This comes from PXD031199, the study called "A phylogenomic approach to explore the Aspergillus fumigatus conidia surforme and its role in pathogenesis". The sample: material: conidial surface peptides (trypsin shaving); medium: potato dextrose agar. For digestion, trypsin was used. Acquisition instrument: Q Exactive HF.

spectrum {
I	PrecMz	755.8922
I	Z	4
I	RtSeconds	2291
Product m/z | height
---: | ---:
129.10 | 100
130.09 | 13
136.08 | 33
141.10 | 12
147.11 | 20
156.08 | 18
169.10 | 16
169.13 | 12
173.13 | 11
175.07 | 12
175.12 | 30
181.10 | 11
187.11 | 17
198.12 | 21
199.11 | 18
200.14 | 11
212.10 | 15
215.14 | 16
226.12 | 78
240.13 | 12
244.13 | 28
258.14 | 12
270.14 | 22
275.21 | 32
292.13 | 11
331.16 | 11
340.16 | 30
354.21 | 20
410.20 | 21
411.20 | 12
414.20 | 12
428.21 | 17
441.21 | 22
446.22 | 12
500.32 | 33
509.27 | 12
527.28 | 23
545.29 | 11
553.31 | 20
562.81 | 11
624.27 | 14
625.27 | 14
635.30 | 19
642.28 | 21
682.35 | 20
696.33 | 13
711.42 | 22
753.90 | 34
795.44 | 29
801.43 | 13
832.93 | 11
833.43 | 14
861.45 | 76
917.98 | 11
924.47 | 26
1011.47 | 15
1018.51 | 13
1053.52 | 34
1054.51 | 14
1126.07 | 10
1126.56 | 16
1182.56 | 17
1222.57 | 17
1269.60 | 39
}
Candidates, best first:
1) SSITGVPQNTSNIGSAPSRPQTEPNPQKK | fairly high, 90%
Calculated monoisotopic mass: 3019.5323 Da
Precursor mass error: +2.4 ppm
Matched intensity: 48%
Backbone bonds with an ion: 13 of 28
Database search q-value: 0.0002
Neutral mass: 3019.540 Da
Order taken from the database: I3-G5, P7-Q8, N9-T10, S11-N12, S15-A16, P17-E23, P24-N25, P26-Q27
What each peak is:
y1-H2O 129.10
y16²⁺ 861.45
y13²⁺ 753.90
y4 500.32
y2 275.21
internal PQN 340.16
y8-NH3 924.47
b6-H2O 527.28
y6 711.42
internal PQNT 441.21
b3-H2O 270.14
internal PQNTSN 642.28
internal PQK 354.21
y1 147.11
b5-H2O 428.21
y21²⁺ 13C 1126.56
b11-H2O 1054.51
y15²⁺ 13C 833.43
y1-NH3 130.09
y19²⁺ 1018.51
internal TGV 258.14
b5 446.22
internal TGV-H2O 240.13
b2 175.07
b6 545.29
y15²⁺ 832.93
y17²⁺ 917.98
y21²⁺ 1126.07